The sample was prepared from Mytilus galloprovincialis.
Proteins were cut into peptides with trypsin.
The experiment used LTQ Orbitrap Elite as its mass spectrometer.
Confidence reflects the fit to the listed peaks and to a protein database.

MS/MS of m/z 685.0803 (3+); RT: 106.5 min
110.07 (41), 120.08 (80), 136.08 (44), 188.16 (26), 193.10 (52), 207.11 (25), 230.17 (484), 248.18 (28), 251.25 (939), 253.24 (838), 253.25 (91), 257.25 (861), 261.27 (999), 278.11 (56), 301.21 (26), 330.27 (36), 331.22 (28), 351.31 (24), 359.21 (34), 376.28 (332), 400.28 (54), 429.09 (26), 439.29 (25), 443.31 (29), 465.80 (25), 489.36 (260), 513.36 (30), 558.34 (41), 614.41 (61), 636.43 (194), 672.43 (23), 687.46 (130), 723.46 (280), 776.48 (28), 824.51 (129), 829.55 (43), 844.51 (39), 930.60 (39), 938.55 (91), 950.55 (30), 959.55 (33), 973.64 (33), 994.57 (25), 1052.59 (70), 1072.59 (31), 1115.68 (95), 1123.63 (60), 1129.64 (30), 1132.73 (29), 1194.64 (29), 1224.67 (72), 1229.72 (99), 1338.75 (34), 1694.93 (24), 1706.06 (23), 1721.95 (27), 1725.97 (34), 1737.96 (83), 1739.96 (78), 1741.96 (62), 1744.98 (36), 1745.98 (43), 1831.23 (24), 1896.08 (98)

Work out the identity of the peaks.
376.28: y1
489.36: y2
636.43: y3
723.46: y4
824.51: y5
938.55: y6
1052.59: y7
1123.63: y8
1224.67: y9
359.21: b1
829.55: b3
930.60: b4
465.80: b4²⁺
1115.68: b6
558.34: b6²⁺
1229.72: b7
331.22: a1
120.08: Imm-F
230.17: intact tag

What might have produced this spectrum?
  [TMT6plex]-EK[TMT6plex]LTANNTSFLK[TMT6plex], probability 0.99